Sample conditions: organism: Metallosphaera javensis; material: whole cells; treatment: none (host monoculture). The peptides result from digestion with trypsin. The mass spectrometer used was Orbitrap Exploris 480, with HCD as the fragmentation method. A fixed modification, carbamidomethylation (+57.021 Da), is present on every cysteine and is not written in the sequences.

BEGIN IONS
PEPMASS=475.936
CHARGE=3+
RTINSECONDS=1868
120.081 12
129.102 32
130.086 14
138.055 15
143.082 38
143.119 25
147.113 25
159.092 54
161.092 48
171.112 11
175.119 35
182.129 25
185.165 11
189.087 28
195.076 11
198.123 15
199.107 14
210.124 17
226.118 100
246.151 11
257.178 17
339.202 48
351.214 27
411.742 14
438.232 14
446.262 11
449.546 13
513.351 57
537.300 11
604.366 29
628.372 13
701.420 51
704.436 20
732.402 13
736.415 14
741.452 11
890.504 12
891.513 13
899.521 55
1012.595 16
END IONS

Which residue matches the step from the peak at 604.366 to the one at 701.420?
With a residue mass of 97.053, proline (P) matches the gap of 97.054.

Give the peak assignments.
129.102	y1-H2O
130.086	y1-NH3
147.113	y1
161.092	a2
189.087	b2
339.202	int. PQI
351.214	y6^2
537.300	int. PQIPT
604.366	y5
701.420	y6
899.521	y8
1012.595	y9

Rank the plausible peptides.
STPQIPTPEISKK (high)

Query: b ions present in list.
b2.

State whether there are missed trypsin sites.
1; cleavage was missed after K12.

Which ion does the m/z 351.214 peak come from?
m/z 351.214: y6^2, the last 6 residues (PEISKK), charge 2+.

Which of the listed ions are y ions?
y1, y5, y6, y8 and y9.